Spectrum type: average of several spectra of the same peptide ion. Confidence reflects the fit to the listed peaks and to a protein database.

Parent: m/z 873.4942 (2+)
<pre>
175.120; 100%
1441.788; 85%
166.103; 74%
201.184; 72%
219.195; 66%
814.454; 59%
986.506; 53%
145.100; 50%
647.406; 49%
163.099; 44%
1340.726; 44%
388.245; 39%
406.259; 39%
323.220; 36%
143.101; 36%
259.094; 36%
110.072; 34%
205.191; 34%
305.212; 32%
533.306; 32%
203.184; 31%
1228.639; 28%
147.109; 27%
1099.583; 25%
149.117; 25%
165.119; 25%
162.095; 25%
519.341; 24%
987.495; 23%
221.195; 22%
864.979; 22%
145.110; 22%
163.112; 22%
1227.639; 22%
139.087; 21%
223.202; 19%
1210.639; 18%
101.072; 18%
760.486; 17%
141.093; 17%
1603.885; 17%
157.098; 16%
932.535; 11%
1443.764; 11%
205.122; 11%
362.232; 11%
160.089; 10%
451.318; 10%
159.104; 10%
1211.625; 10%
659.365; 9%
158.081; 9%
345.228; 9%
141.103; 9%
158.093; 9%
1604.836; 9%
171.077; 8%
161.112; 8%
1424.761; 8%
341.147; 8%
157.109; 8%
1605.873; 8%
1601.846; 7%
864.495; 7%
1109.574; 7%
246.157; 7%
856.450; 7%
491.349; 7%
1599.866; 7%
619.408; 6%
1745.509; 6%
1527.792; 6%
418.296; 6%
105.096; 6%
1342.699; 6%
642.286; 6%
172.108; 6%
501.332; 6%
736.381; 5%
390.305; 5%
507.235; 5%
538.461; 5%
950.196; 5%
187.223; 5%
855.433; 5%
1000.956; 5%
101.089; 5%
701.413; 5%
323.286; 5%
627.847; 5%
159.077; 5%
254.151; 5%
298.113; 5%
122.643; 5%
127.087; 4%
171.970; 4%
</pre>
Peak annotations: immonium Q (101.07), y1-H2O (157.11), y1-NH3 (158.09), y1 (175.12), y2 (246.16), intact tag (305.21), y3 (345.23), b1 (406.26), a2 (491.35), b2-H2O (501.33), b2 (519.34), a3 (619.41), b3 (647.41), b4 (760.49), y7 (814.45), parent-H2O 2+ (864.50), parent-NH3 2+ (864.98), b6 (932.54), y9 (986.51), y9 M+1 (987.50), y10 (1099.58), y11-NH3 (1210.64), y11-NH3 M+1 (1211.63), y11 (1227.64), y11 M+1 (1228.64), y12 (1340.73)
Candidate peptides: {"(+304.21)-TLQIGDNNQIVAR": "99%"}
Modified residues: an iTRAQ 8-plex tag on the N-terminus | Elemental formula: C67[13C]7H128N23[15N]O24 | Bond coverage: 8 of 12 | Protein: Anhydro-N-acetylmuramic acid kinase (anmK, P77570) | Protein positions: 112-124 | Organism: Escherichia coli

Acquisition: Taxon: Escherichia coli. Ions fragmented via HCD.